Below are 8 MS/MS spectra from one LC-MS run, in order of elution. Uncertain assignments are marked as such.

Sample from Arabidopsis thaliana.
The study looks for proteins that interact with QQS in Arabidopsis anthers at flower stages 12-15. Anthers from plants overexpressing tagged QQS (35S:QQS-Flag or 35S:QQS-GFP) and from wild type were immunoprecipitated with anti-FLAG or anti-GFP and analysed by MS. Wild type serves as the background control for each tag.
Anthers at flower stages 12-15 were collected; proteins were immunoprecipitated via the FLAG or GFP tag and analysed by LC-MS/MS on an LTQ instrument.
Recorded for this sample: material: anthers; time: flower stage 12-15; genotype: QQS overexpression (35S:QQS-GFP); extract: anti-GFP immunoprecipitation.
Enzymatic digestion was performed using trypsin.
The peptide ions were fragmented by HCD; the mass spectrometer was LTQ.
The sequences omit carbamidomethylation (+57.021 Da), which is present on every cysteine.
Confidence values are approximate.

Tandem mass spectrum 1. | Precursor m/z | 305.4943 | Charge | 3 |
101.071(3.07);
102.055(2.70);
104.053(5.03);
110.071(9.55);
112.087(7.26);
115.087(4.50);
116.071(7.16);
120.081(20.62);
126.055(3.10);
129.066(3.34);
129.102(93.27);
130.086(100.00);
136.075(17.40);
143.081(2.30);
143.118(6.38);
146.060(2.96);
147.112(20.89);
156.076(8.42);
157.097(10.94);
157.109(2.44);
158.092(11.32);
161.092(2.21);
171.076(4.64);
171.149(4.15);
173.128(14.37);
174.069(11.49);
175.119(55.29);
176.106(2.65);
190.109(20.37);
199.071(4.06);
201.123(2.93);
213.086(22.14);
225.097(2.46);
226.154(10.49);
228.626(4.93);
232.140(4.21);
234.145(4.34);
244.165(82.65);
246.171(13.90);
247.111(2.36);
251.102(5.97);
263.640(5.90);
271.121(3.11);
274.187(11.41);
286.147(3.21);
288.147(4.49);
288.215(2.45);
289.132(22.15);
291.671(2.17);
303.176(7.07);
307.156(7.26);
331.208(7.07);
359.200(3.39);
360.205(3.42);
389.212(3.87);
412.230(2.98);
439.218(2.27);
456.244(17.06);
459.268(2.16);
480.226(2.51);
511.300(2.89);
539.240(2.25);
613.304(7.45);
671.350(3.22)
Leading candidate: TSISHDVR
Chance of being right: 99%
Other possibilities: none in contention
Explained peaks:
101.071(3.07) (?);
102.055(2.70) (?);
104.053(5.03) (?);
110.071(9.55) (imm H);
112.087(7.26) (imm R-NH3);
115.087(4.50) (?);
116.071(7.16) (?);
120.081(20.62) (?);
126.055(3.10) (?);
129.066(3.34) (?);
129.102(93.27) (?);
130.086(100.00) (?);
136.075(17.40) (?);
143.081(2.30) (?);
143.118(6.38) (?);
146.060(2.96) (?);
147.112(20.89) (?);
156.076(8.42) (?);
157.097(10.94) (?);
157.109(2.44) (y1-H2O);
158.092(11.32) (y1-NH3);
161.092(2.21) (a2);
171.076(4.64) (b2-H2O);
171.149(4.15) (?);
173.128(14.37) (?);
174.069(11.49) (?);
175.119(55.29) (y1);
176.106(2.65) (?);
190.109(20.37) (?);
199.071(4.06) (?);
201.123(2.93) (?);
213.086(22.14) (?);
225.097(2.46) (?);
226.154(10.49) (?);
228.626(4.93) (?);
232.140(4.21) (?);
234.145(4.34) (?);
244.165(82.65) (?);
246.171(13.90) (?);
247.111(2.36) (?);
251.102(5.97) (?);
263.640(5.90) (y4++);
271.121(3.11) (?);
274.187(11.41) (y2);
286.147(3.21) (?);
288.147(4.49) (?);
288.215(2.45) (?);
289.132(22.15) (?);
291.671(2.17) (?);
303.176(7.07) (?);
307.156(7.26) (y5++);
331.208(7.07) (?);
359.200(3.39) (?);
360.205(3.42) (?);
389.212(3.87) (y3);
412.230(2.98) (?);
439.218(2.27) (?);
456.244(17.06) (?);
459.268(2.16) (?);
480.226(2.51) (?);
511.300(2.89) (?);
539.240(2.25) (?);
613.304(7.45) (y5);
671.350(3.22) (?)

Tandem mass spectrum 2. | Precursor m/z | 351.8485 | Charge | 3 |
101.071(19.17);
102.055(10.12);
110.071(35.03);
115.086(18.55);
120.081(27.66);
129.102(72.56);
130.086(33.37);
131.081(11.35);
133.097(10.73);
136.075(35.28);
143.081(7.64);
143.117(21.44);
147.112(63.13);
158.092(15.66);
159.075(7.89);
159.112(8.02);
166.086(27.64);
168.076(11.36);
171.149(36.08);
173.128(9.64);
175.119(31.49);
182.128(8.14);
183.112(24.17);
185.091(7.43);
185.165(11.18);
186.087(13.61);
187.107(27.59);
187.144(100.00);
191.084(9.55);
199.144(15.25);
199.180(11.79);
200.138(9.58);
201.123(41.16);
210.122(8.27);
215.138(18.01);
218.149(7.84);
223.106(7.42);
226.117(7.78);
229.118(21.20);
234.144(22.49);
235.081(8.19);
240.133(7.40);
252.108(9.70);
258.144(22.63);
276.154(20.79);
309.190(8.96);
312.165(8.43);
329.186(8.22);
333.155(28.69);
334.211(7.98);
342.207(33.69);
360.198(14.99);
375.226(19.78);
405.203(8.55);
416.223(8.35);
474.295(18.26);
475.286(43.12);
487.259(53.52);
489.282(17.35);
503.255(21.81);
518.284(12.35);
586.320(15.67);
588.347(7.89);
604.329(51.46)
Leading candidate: INHLEDANK
Chance of being right: 40%
Other possibilities: another sequence or form (60%)
Explained peaks:
101.071(19.17) (?);
102.055(10.12) (imm E);
110.071(35.03) (imm H);
115.086(18.55) (?);
120.081(27.66) (?);
129.102(72.56) (y1-H2O);
130.086(33.37) (y1-NH3);
131.081(11.35) (y2++);
133.097(10.73) (?);
136.075(35.28) (?);
143.081(7.64) (?);
143.117(21.44) (?);
147.112(63.13) (y1);
158.092(15.66) (?);
159.075(7.89) (?);
159.112(8.02) (?);
166.086(27.64) (?);
168.076(11.36) (?);
171.149(36.08) (?);
173.128(9.64) (?);
175.119(31.49) (?);
182.128(8.14) (?);
183.112(24.17) (?);
185.091(7.43) (?);
185.165(11.18) (?);
186.087(13.61) (?);
187.107(27.59) (?);
187.144(100.00) (?);
191.084(9.55) (?);
199.144(15.25) (?);
199.180(11.79) (?);
200.138(9.58) (a2);
201.123(41.16) (?);
210.122(8.27) (b2-H2O);
215.138(18.01) (?);
218.149(7.84) (?);
223.106(7.42) (?);
226.117(7.78) (?);
229.118(21.20) (?);
234.144(22.49) (?);
235.081(8.19) (?);
240.133(7.40) (?);
252.108(9.70) (?);
258.144(22.63) (?);
276.154(20.79) (?);
309.190(8.96) (?);
312.165(8.43) (?);
329.186(8.22) (?);
333.155(28.69) (?);
334.211(7.98) (?);
342.207(33.69) (?);
360.198(14.99) (?);
375.226(19.78) (?);
405.203(8.55) (?);
416.223(8.35) (?);
474.295(18.26) (?);
475.286(43.12) (?);
487.259(53.52) (?);
489.282(17.35) (?);
503.255(21.81) (?);
518.284(12.35) (?);
586.320(15.67) (?);
588.347(7.89) (?);
604.329(51.46) (?)

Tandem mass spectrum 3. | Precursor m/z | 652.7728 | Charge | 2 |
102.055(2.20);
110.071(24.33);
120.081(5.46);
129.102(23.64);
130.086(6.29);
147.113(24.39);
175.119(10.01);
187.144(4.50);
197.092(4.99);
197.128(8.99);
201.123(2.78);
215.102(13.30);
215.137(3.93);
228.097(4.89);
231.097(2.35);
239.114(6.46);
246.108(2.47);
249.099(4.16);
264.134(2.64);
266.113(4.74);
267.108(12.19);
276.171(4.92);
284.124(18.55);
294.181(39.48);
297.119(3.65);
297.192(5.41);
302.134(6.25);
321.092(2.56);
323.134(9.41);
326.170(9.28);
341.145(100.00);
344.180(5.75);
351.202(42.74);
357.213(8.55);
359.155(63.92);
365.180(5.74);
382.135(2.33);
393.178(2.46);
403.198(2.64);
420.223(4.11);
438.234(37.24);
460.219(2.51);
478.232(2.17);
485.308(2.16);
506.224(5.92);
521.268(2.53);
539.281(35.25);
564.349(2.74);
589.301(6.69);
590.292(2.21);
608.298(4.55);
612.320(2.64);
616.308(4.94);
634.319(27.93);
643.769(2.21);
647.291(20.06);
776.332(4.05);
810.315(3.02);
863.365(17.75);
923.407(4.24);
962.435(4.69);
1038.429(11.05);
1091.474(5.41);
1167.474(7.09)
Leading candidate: HEDLTCCVDR
Chance of being right: 90%
Other possibilities: none in contention
Explained peaks:
102.055(2.20) (imm E);
110.071(24.33) (imm H);
120.081(5.46) (?);
129.102(23.64) (?);
130.086(6.29) (?);
147.113(24.39) (?);
175.119(10.01) (y1);
187.144(4.50) (?);
197.092(4.99) (?);
197.128(8.99) (?);
201.123(2.78) (?);
215.102(13.30) (?);
215.137(3.93) (?);
228.097(4.89) (?);
231.097(2.35) (?);
239.114(6.46) (a2);
246.108(2.47) (?);
249.099(4.16) (b2-H2O);
264.134(2.64) (?);
266.113(4.74) (?);
267.108(12.19) (b2);
276.171(4.92) (?);
284.124(18.55) (?);
294.181(39.48) (?);
297.119(3.65) (?);
297.192(5.41) (?);
302.134(6.25) (?);
321.092(2.56) (?);
323.134(9.41) (?);
326.170(9.28) (?);
341.145(100.00) (?);
344.180(5.75) (?);
351.202(42.74) (?);
357.213(8.55) (?);
359.155(63.92) (?);
365.180(5.74) (?);
382.135(2.33) (b3);
393.178(2.46) (?);
403.198(2.64) (?);
420.223(4.11) (?);
438.234(37.24) (?);
460.219(2.51) (?);
478.232(2.17) (?);
485.308(2.16) (?);
506.224(5.92) (?);
521.268(2.53) (?);
539.281(35.25) (?);
564.349(2.74) (?);
589.301(6.69) (?);
590.292(2.21) (?);
608.298(4.55) (?);
612.320(2.64) (?);
616.308(4.94) (?);
634.319(27.93) (?);
643.769(2.21) (p-H2O++);
647.291(20.06) (?);
776.332(4.05) (?);
810.315(3.02) (y6);
863.365(17.75) (?);
923.407(4.24) (y7);
962.435(4.69) (?);
1038.429(11.05) (y8);
1091.474(5.41) (?);
1167.474(7.09) (y9)

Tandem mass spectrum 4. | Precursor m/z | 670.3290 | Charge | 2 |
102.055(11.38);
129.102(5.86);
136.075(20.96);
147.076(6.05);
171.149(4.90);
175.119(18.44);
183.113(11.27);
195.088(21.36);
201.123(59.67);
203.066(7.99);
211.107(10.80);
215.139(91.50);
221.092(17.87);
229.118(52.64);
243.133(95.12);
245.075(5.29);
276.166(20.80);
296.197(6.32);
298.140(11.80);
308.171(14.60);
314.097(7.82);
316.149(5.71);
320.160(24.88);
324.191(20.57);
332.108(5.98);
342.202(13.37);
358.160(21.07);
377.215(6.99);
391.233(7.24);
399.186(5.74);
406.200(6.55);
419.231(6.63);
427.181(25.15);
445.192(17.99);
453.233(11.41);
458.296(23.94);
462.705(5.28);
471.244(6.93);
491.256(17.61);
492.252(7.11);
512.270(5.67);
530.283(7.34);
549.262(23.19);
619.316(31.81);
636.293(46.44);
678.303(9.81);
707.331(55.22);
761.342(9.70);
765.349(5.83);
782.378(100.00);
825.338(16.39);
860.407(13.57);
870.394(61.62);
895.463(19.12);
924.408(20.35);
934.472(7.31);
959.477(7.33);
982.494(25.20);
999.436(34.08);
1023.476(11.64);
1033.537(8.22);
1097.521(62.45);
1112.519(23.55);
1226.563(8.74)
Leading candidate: LEDSIYQNTTR
Chance of being right: 99%
Other possibilities: none in contention
Explained peaks:
102.055(11.38) (imm E);
129.102(5.86) (?);
136.075(20.96) (imm Y);
147.076(6.05) (?);
171.149(4.90) (?);
175.119(18.44) (y1);
183.113(11.27) (SI-H2O internal);
195.088(21.36) (?);
201.123(59.67) (SI internal);
203.066(7.99) (DS internal);
211.107(10.80) (?);
215.139(91.50) (a2);
221.092(17.87) (?);
229.118(52.64) (?);
243.133(95.12) (b2);
245.075(5.29) (ED internal);
276.166(20.80) (y2);
296.197(6.32) (?);
298.140(11.80) (DSI-H2O internal);
308.171(14.60) (?);
314.097(7.82) (EDS-H2O internal);
316.149(5.71) (DSI internal);
320.160(24.88) (?);
324.191(20.57) (?);
332.108(5.98) (EDS internal);
342.202(13.37) (?);
358.160(21.07) (b3);
377.215(6.99) (y3);
391.233(7.24) (?);
399.186(5.74) (?);
406.200(6.55) (?);
419.231(6.63) (?);
427.181(25.15) (b4-H2O);
445.192(17.99) (b4);
453.233(11.41) (?);
458.296(23.94) (?);
462.705(5.28) (?);
471.244(6.93) (?);
491.256(17.61) (y4);
492.252(7.11) (?);
512.270(5.67) (?);
530.283(7.34) (?);
549.262(23.19) (y9++);
619.316(31.81) (y5);
636.293(46.44) (?);
678.303(9.81) (?);
707.331(55.22) (?);
761.342(9.70) (?);
765.349(5.83) (y6-NH3);
782.378(100.00) (y6);
825.338(16.39) (?);
860.407(13.57) (?);
870.394(61.62) (?);
895.463(19.12) (y7);
924.408(20.35) (?);
934.472(7.31) (?);
959.477(7.33) (?);
982.494(25.20) (y8);
999.436(34.08) (?);
1023.476(11.64) (?);
1033.537(8.22) (?);
1097.521(62.45) (y9);
1112.519(23.55) (?);
1226.563(8.74) (y10)

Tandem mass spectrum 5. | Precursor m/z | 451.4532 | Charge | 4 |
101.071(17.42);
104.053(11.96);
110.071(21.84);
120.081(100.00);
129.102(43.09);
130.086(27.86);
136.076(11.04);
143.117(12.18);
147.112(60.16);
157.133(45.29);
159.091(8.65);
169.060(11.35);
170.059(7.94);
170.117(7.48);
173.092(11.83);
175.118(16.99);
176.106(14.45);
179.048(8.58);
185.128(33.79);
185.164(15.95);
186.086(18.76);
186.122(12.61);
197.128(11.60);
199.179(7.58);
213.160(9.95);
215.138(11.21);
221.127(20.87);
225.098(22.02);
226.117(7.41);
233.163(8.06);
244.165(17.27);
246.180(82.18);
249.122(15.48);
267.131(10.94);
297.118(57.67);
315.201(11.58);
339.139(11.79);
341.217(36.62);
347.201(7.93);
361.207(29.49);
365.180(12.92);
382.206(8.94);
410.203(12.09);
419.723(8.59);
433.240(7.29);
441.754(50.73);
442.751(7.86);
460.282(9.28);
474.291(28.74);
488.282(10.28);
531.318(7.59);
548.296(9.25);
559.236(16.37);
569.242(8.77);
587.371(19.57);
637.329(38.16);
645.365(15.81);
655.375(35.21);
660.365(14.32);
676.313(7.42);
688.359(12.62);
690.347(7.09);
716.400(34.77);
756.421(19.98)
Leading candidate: SHNFTVSSMHGDMPQK
Chance of being right: 90%
Other possibilities: none in contention
Explained peaks:
101.071(17.42) (imm Q);
104.053(11.96) (imm M);
110.071(21.84) (imm H);
120.081(100.00) (imm F);
129.102(43.09) (y1-H2O);
130.086(27.86) (y1-NH3);
136.076(11.04) (?);
143.117(12.18) (?);
147.112(60.16) (y1);
157.133(45.29) (?);
159.091(8.65) (?);
169.060(11.35) (?);
170.059(7.94) (?);
170.117(7.48) (?);
173.092(11.83) (?);
175.118(16.99) (?);
176.106(14.45) (?);
179.048(8.58) (?);
185.128(33.79) (?);
185.164(15.95) (?);
186.086(18.76) (?);
186.122(12.61) (?);
197.128(11.60) (?);
199.179(7.58) (?);
213.160(9.95) (?);
215.138(11.21) (?);
221.127(20.87) (?);
225.098(22.02) (b2);
226.117(7.41) (?);
233.163(8.06) (?);
244.165(17.27) (?);
246.180(82.18) (?);
249.122(15.48) (?);
267.131(10.94) (?);
297.118(57.67) (?);
315.201(11.58) (?);
339.139(11.79) (b3);
341.217(36.62) (?);
347.201(7.93) (?);
361.207(29.49) (?);
365.180(12.92) (?);
382.206(8.94) (?);
410.203(12.09) (?);
419.723(8.59) (?);
433.240(7.29) (?);
441.754(50.73) (?);
442.751(7.86) (?);
460.282(9.28) (?);
474.291(28.74) (?);
488.282(10.28) (?);
531.318(7.59) (?);
548.296(9.25) (?);
559.236(16.37) (y10++);
569.242(8.77) (b5-H2O);
587.371(19.57) (?);
637.329(38.16) (?);
645.365(15.81) (?);
655.375(35.21) (?);
660.365(14.32) (?);
676.313(7.42) (?);
688.359(12.62) (?);
690.347(7.09) (?);
716.400(34.77) (?);
756.421(19.98) (?)

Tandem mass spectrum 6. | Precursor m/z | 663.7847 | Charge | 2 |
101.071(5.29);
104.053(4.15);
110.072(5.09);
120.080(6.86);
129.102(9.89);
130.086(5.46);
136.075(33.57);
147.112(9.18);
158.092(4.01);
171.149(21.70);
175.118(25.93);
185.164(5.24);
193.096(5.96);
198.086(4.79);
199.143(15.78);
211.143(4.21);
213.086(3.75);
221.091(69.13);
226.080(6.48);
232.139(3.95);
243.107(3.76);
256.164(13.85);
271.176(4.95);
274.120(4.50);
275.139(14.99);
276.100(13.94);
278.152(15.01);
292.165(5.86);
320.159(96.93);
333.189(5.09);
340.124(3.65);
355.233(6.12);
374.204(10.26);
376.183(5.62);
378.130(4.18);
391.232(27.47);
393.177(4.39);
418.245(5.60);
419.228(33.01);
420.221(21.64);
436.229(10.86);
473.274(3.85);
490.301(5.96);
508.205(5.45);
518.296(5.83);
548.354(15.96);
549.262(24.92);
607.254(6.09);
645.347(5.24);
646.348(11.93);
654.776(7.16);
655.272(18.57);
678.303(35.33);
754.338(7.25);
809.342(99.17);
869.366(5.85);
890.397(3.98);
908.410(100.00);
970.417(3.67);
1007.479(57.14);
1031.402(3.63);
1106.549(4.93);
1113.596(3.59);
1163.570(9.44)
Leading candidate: QNNTDVFDDMK
Chance of being right: 90%
Other possibilities: none in contention
Explained peaks:
101.071(5.29) (a1);
104.053(4.15) (imm M);
110.072(5.09) (?);
120.080(6.86) (imm F);
129.102(9.89) (y1-H2O);
130.086(5.46) (y1-NH3);
136.075(33.57) (?);
147.112(9.18) (y1);
158.092(4.01) (?);
171.149(21.70) (?);
175.118(25.93) (?);
185.164(5.24) (?);
193.096(5.96) (?);
198.086(4.79) (?);
199.143(15.78) (?);
211.143(4.21) (?);
213.086(3.75) (?);
221.091(69.13) (?);
226.080(6.48) (b2-NH3);
232.139(3.95) (?);
243.107(3.76) (b2);
256.164(13.85) (?);
271.176(4.95) (?);
274.120(4.50) (?);
275.139(14.99) (?);
276.100(13.94) (?);
278.152(15.01) (y2);
292.165(5.86) (?);
320.159(96.93) (?);
333.189(5.09) (?);
340.124(3.65) (b3-NH3);
355.233(6.12) (?);
374.204(10.26) (?);
376.183(5.62) (?);
378.130(4.18) (?);
391.232(27.47) (?);
393.177(4.39) (y3);
418.245(5.60) (?);
419.228(33.01) (?);
420.221(21.64) (?);
436.229(10.86) (?);
473.274(3.85) (?);
490.301(5.96) (?);
508.205(5.45) (y4);
518.296(5.83) (?);
548.354(15.96) (?);
549.262(24.92) (?);
607.254(6.09) (?);
645.347(5.24) (?);
646.348(11.93) (?);
654.776(7.16) (p-H2O++);
655.272(18.57) (y5);
678.303(35.33) (?);
754.338(7.25) (y6);
809.342(99.17) (?);
869.366(5.85) (y7);
890.397(3.98) (?);
908.410(100.00) (?);
970.417(3.67) (y8);
1007.479(57.14) (?);
1031.402(3.63) (b9-H2O);
1106.549(4.93) (?);
1113.596(3.59) (?);
1163.570(9.44) (?)

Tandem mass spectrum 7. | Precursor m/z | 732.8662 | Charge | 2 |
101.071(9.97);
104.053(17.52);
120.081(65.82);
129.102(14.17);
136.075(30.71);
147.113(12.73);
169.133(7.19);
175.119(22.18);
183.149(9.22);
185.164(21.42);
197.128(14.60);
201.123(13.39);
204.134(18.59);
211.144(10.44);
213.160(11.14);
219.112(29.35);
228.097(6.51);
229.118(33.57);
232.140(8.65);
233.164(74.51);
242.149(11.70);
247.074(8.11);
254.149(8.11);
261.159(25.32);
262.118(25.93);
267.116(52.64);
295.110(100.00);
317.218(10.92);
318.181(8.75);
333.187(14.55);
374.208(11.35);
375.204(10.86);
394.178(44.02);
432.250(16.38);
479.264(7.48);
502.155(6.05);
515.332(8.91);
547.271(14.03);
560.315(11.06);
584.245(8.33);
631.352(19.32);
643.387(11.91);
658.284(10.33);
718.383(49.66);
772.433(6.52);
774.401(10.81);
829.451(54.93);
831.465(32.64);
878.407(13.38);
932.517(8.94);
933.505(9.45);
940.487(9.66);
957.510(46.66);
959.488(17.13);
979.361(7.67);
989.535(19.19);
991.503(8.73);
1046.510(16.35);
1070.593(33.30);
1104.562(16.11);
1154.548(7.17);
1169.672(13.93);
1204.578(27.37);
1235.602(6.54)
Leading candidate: FLGTSGQNIDDLGK
Chance of being right: 90%
Other possibilities: none in contention
Explained peaks:
101.071(9.97) (imm Q);
104.053(17.52) (?);
120.081(65.82) (imm F);
129.102(14.17) (y1-H2O);
136.075(30.71) (?);
147.113(12.73) (y1);
169.133(7.19) (?);
175.119(22.18) (?);
183.149(9.22) (?);
185.164(21.42) (?);
197.128(14.60) (?);
201.123(13.39) (?);
204.134(18.59) (y2);
211.144(10.44) (?);
213.160(11.14) (?);
219.112(29.35) (?);
228.097(6.51) (?);
229.118(33.57) (?);
232.140(8.65) (?);
233.164(74.51) (a2);
242.149(11.70) (?);
247.074(8.11) (?);
254.149(8.11) (?);
261.159(25.32) (b2);
262.118(25.93) (?);
267.116(52.64) (?);
295.110(100.00) (?);
317.218(10.92) (y3);
318.181(8.75) (b3);
333.187(14.55) (?);
374.208(11.35) (?);
375.204(10.86) (?);
394.178(44.02) (?);
432.250(16.38) (?);
479.264(7.48) (?);
502.155(6.05) (?);
515.332(8.91) (?);
547.271(14.03) (y5);
560.315(11.06) (?);
584.245(8.33) (?);
631.352(19.32) (?);
643.387(11.91) (?);
658.284(10.33) (?);
718.383(49.66) (?);
772.433(6.52) (?);
774.401(10.81) (y7);
829.451(54.93) (?);
831.465(32.64) (?);
878.407(13.38) (?);
932.517(8.94) (?);
933.505(9.45) (?);
940.487(9.66) (?);
957.510(46.66) (?);
959.488(17.13) (?);
979.361(7.67) (?);
989.535(19.19) (?);
991.503(8.73) (?);
1046.510(16.35) (y10);
1070.593(33.30) (?);
1104.562(16.11) (?);
1154.548(7.17) (?);
1169.672(13.93) (?);
1204.578(27.37) (y12);
1235.602(6.54) (?)
Probable second peptide in the scan: IDMDGTLSAQVTGR, 2+, precursor 732.36. Ions: 175.119 is y1, 229.118 is b2, 232.140 is y2, 333.187 is y3, 560.315 is y5, 631.352 is y6, 718.383 is y7, 831.465 is y8, 932.517 is y9, 989.535 is y10, 1104.562 is y11, 1235.602 is y12

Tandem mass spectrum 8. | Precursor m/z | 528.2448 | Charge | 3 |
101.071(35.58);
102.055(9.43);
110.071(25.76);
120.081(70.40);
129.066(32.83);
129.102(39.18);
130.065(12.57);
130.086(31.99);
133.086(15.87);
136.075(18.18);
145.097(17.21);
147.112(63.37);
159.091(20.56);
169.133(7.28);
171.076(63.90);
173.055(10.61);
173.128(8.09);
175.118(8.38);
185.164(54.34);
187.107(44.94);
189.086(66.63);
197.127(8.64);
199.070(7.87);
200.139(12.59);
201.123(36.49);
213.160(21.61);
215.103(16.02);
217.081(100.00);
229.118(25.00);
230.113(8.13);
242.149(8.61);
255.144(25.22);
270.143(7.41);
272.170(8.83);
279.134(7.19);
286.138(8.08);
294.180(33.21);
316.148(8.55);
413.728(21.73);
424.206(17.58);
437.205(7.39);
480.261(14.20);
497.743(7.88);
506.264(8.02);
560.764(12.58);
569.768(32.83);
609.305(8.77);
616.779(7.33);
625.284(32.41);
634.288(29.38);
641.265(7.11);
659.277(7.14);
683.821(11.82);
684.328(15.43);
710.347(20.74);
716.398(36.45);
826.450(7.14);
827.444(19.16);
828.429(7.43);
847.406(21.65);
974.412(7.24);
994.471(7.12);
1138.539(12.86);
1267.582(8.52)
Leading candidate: TDVEGSFHTEWFK
Chance of being right: 99%
Other possibilities: none in contention
Explained peaks:
101.071(35.58) (?);
102.055(9.43) (imm E);
110.071(25.76) (imm H);
120.081(70.40) (imm F);
129.066(32.83) (?);
129.102(39.18) (y1-H2O);
130.065(12.57) (?);
130.086(31.99) (y1-NH3);
133.086(15.87) (?);
136.075(18.18) (?);
145.097(17.21) (?);
147.112(63.37) (y1);
159.091(20.56) (imm W);
169.133(7.28) (?);
171.076(63.90) (?);
173.055(10.61) (?);
173.128(8.09) (?);
175.118(8.38) (?);
185.164(54.34) (?);
187.107(44.94) (DV-CO internal);
189.086(66.63) (a2);
197.127(8.64) (?);
199.070(7.87) (b2-H2O);
200.139(12.59) (?);
201.123(36.49) (VE-CO internal);
213.160(21.61) (?);
215.103(16.02) (DV internal);
217.081(100.00) (b2);
229.118(25.00) (VE internal);
230.113(8.13) (?);
242.149(8.61) (?);
255.144(25.22) (?);
270.143(7.41) (?);
272.170(8.83) (?);
279.134(7.19) (?);
286.138(8.08) (VEG internal);
294.180(33.21) (y2);
316.148(8.55) (b3);
413.728(21.73) (?);
424.206(17.58) (y6++);
437.205(7.39) (?);
480.261(14.20) (y3);
497.743(7.88) (y7++);
506.264(8.02) (?);
560.764(12.58) (y9-H2O++);
569.768(32.83) (y9++);
609.305(8.77) (y4);
616.779(7.33) (?);
625.284(32.41) (y10-H2O++);
634.288(29.38) (y10++);
641.265(7.11) (?);
659.277(7.14) (?);
683.821(11.82) (y11++);
684.328(15.43) (y11++ 13C);
710.347(20.74) (y5);
716.398(36.45) (?);
826.450(7.14) (?);
827.444(19.16) (?);
828.429(7.43) (?);
847.406(21.65) (y6);
974.412(7.24) (b9);
994.471(7.12) (y7);
1138.539(12.86) (y9);
1267.582(8.52) (y10)